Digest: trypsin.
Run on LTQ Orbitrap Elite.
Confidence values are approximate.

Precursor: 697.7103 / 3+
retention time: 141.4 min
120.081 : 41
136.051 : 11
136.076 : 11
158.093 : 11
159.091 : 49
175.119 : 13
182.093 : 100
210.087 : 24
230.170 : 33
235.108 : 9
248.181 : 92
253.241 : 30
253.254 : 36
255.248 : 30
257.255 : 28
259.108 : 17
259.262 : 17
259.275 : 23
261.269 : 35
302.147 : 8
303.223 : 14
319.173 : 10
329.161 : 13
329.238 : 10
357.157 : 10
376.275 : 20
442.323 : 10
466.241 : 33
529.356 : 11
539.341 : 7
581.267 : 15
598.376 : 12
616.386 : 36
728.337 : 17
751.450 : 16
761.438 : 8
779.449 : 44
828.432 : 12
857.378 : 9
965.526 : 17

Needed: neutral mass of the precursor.
The neutral mass is 2090.109 Da, from (m/z − 1.00728) × 3.

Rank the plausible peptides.
(+229.16)-VLSSYWVAQDSSYK(+229.16) (prob. 99%)

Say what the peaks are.
136.076: Y immonium
159.091: W immonium
230.170: intact tag
329.238: b1
376.275: y1
442.323: b2
529.356: b3
539.341: y2
598.376: b4-H2O
616.386: b4
751.450: a5
761.438: b5-H2O
779.449: b5
828.432: y5
965.526: b6